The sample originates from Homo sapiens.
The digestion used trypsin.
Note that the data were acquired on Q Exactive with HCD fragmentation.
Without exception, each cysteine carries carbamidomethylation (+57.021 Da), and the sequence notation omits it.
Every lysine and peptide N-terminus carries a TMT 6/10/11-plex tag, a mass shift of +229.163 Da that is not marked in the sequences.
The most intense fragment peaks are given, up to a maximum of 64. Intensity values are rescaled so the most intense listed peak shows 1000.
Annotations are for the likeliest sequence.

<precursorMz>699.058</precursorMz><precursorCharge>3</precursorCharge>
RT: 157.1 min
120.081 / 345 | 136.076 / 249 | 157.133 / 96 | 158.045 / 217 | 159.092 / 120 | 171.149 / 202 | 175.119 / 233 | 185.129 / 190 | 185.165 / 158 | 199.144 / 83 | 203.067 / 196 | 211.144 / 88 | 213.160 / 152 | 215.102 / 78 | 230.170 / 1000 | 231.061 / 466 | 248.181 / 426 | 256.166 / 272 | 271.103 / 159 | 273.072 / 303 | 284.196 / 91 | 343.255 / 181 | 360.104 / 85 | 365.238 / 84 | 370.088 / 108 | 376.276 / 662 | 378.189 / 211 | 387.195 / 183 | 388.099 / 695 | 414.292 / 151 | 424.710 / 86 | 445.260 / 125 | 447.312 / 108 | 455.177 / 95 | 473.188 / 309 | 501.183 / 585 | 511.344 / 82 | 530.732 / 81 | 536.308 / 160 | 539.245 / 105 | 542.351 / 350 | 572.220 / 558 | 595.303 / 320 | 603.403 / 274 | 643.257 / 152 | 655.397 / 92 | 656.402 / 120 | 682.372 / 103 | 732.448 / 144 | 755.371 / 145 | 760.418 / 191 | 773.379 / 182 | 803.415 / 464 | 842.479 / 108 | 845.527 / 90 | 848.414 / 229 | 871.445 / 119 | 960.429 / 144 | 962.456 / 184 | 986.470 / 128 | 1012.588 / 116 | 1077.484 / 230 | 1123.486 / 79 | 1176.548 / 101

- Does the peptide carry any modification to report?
  Yes. Reportable: dioxidation on W4.

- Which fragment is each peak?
  376.276	y1
603.403	y4
732.448	y5
845.527	y6
343.255	b1
414.292	b2
542.351	b3
760.418	b4
871.445	b5-NH3
120.081	imm. F
159.092	imm. W
230.170	intact tag

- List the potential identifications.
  {"IAQW[+31.9898]QSFQLEGGLK": "good, 90%"}